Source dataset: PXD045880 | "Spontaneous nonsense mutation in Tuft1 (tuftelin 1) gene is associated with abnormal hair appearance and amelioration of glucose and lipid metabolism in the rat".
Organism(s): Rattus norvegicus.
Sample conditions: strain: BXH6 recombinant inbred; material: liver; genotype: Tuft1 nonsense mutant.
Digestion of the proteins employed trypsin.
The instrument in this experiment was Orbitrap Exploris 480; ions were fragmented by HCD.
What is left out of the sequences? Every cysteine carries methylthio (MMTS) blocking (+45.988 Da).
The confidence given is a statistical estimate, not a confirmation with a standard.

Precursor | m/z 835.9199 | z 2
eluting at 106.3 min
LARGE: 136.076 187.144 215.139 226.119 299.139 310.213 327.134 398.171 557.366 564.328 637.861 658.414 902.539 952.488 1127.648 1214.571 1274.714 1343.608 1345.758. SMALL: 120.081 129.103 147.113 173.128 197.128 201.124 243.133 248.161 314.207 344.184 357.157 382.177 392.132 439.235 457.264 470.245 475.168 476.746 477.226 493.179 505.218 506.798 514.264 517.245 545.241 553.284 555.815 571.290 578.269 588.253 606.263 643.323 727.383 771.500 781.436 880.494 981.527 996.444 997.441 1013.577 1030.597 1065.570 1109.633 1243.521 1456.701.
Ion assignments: y1 +K = 147.11, y4 +GFY = 514.26, y6 +NV = 727.38, y8 +PQ = 952.49, y8++ = 476.75, y9 +L = 1065.57, y11 +EC = 1343.61, y12 +L = 1456.70, b2 +IT = 215.14, b4 +LE = 457.26, b5 +C = 606.26, y1-H2O = 129.10, y3-H2O = 439.24, b2-H2O = 197.13, b3-H2O = 310.21, b5-H2O = 588.25, a2 = 187.14, a5 = 578.27, TLE internal = 344.18, LEC internal = 392.13, TLEC internal = 493.18, LECL internal = 505.22, PQNVGF internal = 643.32, imm F = 120.08, imm Y = 136.08
Putative peptide: ITLECLPQNVGFYK (prob. 99%)
Chemical formula: C76H119N17O21S2
Calculated monoisotopic mass: 1669.8208 Da
Precursor error: +2.7 ppm
Matched intensity: 31%
Bond coverage: 8 of 13
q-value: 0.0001
Protein match: Glucosamine 6-phosphate N-acetyltransferase (Gnpnat1, A6KDZ8)
Protein's organism: Rattus norvegicus
Residues the ladder does not order: I1-T2, P7-Q8, N9-V10, G11-Y13